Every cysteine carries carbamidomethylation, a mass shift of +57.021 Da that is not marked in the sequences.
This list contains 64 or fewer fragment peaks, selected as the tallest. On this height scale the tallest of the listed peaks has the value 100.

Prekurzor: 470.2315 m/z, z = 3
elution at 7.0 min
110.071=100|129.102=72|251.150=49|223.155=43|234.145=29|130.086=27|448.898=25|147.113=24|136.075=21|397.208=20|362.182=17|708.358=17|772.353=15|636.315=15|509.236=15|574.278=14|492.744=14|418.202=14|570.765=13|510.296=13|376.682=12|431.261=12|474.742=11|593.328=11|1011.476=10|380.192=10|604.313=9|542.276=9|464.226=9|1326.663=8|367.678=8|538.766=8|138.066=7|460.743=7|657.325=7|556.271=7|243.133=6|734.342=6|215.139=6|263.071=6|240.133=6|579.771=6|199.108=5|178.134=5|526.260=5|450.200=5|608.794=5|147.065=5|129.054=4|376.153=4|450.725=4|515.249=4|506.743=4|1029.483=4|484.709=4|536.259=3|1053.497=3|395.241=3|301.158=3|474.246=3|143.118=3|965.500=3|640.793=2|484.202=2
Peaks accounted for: y(1) +K 147.113, y(2) +S 234.145, y(3) +Y 397.208, y(3)++ 199.108, y(4) +L 510.296, y(5) +M(ox) 657.325, y(6) +D 772.353, y(7)++ +K 450.725, y(8) +E 1029.483, y(8)++ 515.249, y(9)++ +E 579.771, y(10)++ +L 636.315, b(2) +HL 251.150, b(3) +E 380.192, b(4) +E 509.236, b(6)++ +KD 376.682, b(7)++ +M(ox) 450.200, b(8)++ +L 506.743, y(1)-H2O 129.102, y(1)-NH3 130.086, y(5)-CH4SO 593.328, y(6)-CH4SO 708.358, y(8)-CH4SO 965.500, y(8)-H2O 1011.476, y(9)-H2O++ 570.765, y(10)-CH4SO++ 604.313, b(3)-H2O 362.182, b(6)-H2O 734.342, b(6)-H2O++ 367.678, a(2) 223.155, p-CH4SO+++ 448.898, p-H2O+++ 464.226, internal LE-CO 215.139, internal LE 243.133, internal DM(ox) 263.071, internal DM(ox)L 376.153, imm(H) 110.071, imm(Y) 136.075
Candidate: HLEEKDM(ox)LYSK [confident, 99%]
Modifications: oxidation on M7
Formula: C61H97N15O21S
Calculated mass: 1407.6704 Da
Error: +1.6 ppm
Intensity explained: 80%
Cleavages seen: 10 of 10
Protein match: Eukaryotic translation initiation factor 5B (SMACR_01718, A0A8S9A5E6)
Residues: 1054-1064
Precursor neutral mass: 1407.673 Da

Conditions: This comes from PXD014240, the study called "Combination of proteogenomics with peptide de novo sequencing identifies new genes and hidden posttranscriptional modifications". This one is from Sordaria macrospora. Conditions of this sample: strain: R19027 (wild type); genotype: wild type; genome: PRJNA391581; material: mycelium; time: 7 days; medium: BMM liquid medium; method: trypsin digestion, pH 8. enzyme=trypsin.